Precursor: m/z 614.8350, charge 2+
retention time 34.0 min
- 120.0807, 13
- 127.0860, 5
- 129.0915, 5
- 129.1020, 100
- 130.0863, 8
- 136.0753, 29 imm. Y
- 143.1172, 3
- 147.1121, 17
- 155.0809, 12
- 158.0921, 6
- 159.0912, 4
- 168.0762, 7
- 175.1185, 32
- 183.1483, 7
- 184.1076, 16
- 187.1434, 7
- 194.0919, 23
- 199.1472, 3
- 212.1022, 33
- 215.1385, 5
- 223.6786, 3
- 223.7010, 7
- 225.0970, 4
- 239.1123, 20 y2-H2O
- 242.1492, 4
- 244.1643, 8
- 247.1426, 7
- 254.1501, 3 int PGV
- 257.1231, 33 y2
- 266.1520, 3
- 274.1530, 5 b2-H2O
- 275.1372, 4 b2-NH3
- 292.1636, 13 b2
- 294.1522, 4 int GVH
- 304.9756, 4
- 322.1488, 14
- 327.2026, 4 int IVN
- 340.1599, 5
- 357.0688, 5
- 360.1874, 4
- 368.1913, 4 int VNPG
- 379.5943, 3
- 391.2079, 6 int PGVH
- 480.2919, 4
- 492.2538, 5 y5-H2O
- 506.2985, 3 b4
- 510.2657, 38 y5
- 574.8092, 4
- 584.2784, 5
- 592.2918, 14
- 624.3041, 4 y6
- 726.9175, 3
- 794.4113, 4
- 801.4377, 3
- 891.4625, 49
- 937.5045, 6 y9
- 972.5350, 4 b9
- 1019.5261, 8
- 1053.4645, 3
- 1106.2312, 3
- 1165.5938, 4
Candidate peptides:
* KYTIVNPGVHT - secure, 99%
Calculated mass: 1227.6612 Da | Mass error: -4.7 ppm | Matched intensity: 28% | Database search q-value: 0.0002 | Organism: Mus musculus | Residues the ladder does not order: K1-Y2, T3-I4, P7-V9, H10-T11

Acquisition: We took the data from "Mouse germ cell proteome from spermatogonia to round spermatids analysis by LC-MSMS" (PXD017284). The sample comes from Mus musculus. The peptides result from digestion with trypsin. Instrument and fragmentation method: Q Exactive HF, HCD.